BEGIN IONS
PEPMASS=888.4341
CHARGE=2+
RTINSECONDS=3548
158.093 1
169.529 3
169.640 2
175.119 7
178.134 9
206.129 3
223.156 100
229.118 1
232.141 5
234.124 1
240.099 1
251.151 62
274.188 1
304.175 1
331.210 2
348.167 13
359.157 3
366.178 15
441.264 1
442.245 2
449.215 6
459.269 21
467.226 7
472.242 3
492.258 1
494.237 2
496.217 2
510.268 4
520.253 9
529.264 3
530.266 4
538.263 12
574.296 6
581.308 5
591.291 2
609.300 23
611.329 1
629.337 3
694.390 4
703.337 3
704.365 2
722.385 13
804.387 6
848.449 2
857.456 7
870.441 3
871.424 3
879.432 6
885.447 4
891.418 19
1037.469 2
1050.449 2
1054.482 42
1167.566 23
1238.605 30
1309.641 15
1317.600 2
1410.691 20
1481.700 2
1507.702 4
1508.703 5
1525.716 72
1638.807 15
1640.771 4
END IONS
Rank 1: HIDTAAIYSTEDQVGR
Confidence in the match: very strong, 99%
Other possibilities: -
Modifications: none; Molecular formula: C75H118N22O28; Calculated monoisotopic mass: 1774.8486 Da; Matched intensity: 91%; Source protein: Aldo-keto reductase (101746802, H9IVT6); Residues: 71-86; Observed mass: 1774.854 Da; Order not shown by the fragments: none
Matched peaks: y1-NH3 = 158.09, y1 = 175.12, a2 = 223.16, ID internal = 229.12, y2 = 232.14, b2 = 251.15, y3 = 331.21, b3-H2O = 348.17, DTAA internal = 359.16, b3 = 366.18, y4-NH3 = 442.25, b4-H2O = 449.22, y4 = 459.27, b4 = 467.23, a5 = 510.27, b5-H2O = 520.25, b5 = 538.26, y5 = 574.30, a6 = 581.31, b6-H2O = 591.29, b6 = 609.30, a7 = 694.39, y6 = 703.34, b7 = 722.39, y7 = 804.39, a8 = 857.46, prec-H2O²⁺ = 879.43, b8 = 885.45, y8 = 891.42, y9 = 1054.48, y10 = 1167.57, y11 = 1238.61, y12 = 1309.64, b12 = 1317.60, y13 = 1410.69, y14-H2O = 1507.70, y14-NH3 = 1508.70, y14 = 1525.72, y15 = 1638.81

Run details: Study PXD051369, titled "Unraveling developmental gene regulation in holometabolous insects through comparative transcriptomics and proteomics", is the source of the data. The biological material was derived from Bombyx mori. Recorded for this sample: material: whole animal; time: pupa, day 3 post-pupation; stage: pupa. Proteolysis was carried out with trypsin. Instrument used: Orbitrap Exploris 480. Fragmentation used: HCD.